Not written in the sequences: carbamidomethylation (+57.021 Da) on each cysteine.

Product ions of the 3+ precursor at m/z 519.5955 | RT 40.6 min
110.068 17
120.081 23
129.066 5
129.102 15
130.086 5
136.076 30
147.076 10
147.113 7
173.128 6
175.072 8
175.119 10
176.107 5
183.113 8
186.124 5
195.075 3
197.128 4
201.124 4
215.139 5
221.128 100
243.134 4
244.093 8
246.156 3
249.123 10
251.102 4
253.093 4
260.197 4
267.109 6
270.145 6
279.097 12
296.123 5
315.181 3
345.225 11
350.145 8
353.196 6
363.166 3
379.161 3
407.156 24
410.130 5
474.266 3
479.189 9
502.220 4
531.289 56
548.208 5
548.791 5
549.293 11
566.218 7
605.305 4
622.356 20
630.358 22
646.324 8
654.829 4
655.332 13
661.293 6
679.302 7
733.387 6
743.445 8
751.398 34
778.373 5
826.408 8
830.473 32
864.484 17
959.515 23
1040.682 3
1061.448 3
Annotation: a2+ (221.128), y5+ (531.289), y8+ (830.473), y9+ (959.515), imm(F) (120.081), y6+ (630.358), y3+ (345.225), y1+ (175.119), b2+ (249.123), int PDHE (479.189), int SL-H2O (183.113), int PDH (350.145), y7+ (743.445), y12-NH3++ (646.324), int PDHESL (679.302), int PDHES (566.218), int SL-CO (173.128), int HE (267.109), y10++ (548.791), y12++ (654.829), int SL (201.124), int DH (253.093), y4+ (474.266), y2+ (246.156)
Proposed peptide: TFPDHESLVGEVAR (0.99)
Elemental formula: C68H105N19O23
Calculated mass: 1555.7631 Da
Intensity explained: 52%
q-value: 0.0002
Protein match: 5-oxoprolinase (SMACR_03136, A0A8S8ZXX1)
Protein positions: 215-228
Organism: Sordaria macrospora
Specificity: one end was not made by the enzyme
Residues the ladder does not order: T1-F2, P3-D4

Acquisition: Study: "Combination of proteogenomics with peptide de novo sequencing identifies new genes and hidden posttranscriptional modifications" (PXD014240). Source species: Sordaria macrospora. Conditions of this sample: strain: R19027 (wild type); genotype: wild type; genome: PRJNA391581; material: mycelium; time: 7 days; medium: BMM liquid medium; method: trypsin digestion, pH 8. The digestion used trypsin.